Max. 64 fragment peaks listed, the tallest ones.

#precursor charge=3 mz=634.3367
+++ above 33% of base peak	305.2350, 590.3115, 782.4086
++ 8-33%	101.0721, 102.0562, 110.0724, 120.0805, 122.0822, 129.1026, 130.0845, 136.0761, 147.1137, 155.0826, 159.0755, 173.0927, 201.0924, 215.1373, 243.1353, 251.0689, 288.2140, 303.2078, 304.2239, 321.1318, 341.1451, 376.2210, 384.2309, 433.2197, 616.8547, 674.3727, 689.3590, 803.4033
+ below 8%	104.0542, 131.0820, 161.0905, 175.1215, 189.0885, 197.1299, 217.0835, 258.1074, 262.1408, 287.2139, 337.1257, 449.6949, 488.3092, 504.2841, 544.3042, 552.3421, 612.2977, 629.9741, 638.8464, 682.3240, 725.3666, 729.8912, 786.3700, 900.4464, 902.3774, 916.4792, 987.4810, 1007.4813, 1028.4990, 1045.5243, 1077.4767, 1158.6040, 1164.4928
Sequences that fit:
1. SAIEQTLLEINGQQTQK (confident, 99%)
Elemental formula: C80H137N23O30
Theoretical neutral mass: 1899.9902 Da
Bonds covered: 9 of 16
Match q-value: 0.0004
Protein: ENTH domain-containing protein (GSPATT00016607001, A0DFH7)
Assigned peaks: y1 (147.1137), y3 (376.2210), y4 (504.2841), y6 (689.3590), y7 (803.4033), y8 (916.4792), y9 (1045.5243), y10 (1158.6040), b2 (159.0755), y1-H2O (129.1026), y1-NH3 (130.0845), y7-NH3 (786.3700), y9-NH3 (1028.4990), b6-H2O (612.2977), a2 (131.0820), immonium Q (101.0721), immonium E (102.0562)

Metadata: Origin (species): Paramecium tetraurelia. Sample conditions: material: whole-cell extract; time: beginning of sexual cycle (meiosis); medium: WGP medium, then starved; extract: anti-FLAG immunoprecipitate. The proteins had been digested by trypsin. The instrument was Q Exactive.